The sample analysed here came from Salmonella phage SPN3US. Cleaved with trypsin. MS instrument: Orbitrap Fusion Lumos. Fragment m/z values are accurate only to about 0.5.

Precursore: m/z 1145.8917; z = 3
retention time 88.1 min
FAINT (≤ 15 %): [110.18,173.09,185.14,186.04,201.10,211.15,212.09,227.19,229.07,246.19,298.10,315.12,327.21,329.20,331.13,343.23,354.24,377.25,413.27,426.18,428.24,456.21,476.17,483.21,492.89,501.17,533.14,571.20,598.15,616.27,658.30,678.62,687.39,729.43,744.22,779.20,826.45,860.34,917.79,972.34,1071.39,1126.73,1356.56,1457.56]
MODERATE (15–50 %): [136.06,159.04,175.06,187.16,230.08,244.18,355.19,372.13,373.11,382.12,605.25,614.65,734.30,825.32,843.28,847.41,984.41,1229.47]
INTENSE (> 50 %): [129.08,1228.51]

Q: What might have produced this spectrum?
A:
  EGWQDKVEVLSSGADDYVTKPFHIEEVMAR (secure, 99%)

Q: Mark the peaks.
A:
| m/z | ion |
|---|---|
| 136.06 | imm(Y) |
| 159.04 | imm(W) |
| 175.06 | y1 |
| 187.16 | b2 or b3++ |
| 229.07 | y2-NH3 |
| 246.19 | y2 |
| 355.19 | b3-H2O |
| 377.25 | y3 |
| 476.17 | y4 |
| 483.21 | b4-H2O |
| 492.89 | y8++ |
| 501.17 | b4 |
| 598.15 | b5-H2O |
| 605.25 | y5 |
| 616.27 | b5 |
| 729.43 | y12++ |
| 734.30 | y6 |
| 744.22 | b6 |
| 825.32 | b7-H2O |
| 826.45 | b7-H2O iso1 |
| 843.28 | b7 |
| 847.41 | y7 |
| 917.79 | y15++ |
| 972.34 | b8 |
| 984.41 | y8 |
| 1071.39 | b9 |
| 1126.73 | y20++ |
| 1228.51 | y10 |
| 1229.47 | y10 iso1 |
| 1356.56 | y11 |
| 1457.56 | y12 |

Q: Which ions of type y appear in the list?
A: y1, y2, y3, y4, y5, y6, y7, y8, y10, y11, y12, y15 and y20.